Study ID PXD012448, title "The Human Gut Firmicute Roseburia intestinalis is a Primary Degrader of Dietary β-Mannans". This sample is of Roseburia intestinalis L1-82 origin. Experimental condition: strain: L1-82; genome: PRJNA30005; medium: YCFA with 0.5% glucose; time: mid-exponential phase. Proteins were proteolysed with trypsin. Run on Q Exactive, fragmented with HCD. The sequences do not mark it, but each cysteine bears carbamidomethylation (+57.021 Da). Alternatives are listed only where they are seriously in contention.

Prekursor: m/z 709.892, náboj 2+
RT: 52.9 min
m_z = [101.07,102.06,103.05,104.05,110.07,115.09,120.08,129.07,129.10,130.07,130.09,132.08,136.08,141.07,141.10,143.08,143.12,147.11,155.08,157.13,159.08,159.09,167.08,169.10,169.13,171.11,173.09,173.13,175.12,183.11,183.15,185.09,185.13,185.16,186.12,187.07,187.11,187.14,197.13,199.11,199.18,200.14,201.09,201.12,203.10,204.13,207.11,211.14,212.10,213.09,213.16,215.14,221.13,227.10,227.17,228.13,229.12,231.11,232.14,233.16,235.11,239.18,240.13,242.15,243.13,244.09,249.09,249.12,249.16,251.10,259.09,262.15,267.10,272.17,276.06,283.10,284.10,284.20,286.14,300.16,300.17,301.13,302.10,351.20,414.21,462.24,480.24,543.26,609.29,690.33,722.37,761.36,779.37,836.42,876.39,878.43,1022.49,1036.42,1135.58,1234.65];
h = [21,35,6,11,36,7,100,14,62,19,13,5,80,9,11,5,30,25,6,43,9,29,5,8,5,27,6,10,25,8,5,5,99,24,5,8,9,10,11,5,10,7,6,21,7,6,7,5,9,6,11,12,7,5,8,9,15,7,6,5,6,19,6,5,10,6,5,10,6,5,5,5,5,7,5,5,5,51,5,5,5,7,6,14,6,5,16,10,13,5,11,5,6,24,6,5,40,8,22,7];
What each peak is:
| m/z | ion |
|---|---|
| 102.06 | Imm-E |
| 120.08 | Imm-F |
| 129.10 | y1-H2O+ |
| 130.09 | y1-NH3+ |
| 147.11 | y1+ |
| 157.13 | a2+ |
| 159.09 | Imm-W |
| 185.13 | b2+ |
| 284.20 | b3+ |
| 351.20 | y3+ |
| 414.21 | int(LWN) |
| 462.24 | y4-H2O+ |
| 480.24 | y4+ |
| 609.29 | y5+ |
| 722.37 | y6+ |
| 836.42 | y7+ |
| 1022.49 | y8+ |
| 1135.58 | y9+ |
| 1234.65 | y10+ |
Peptide call: LAVLWNLEEGFK - 98%
Mods: none; Formula: C68H103N15O18; Intensity explained: 43%; Bonds covered: 9 of 11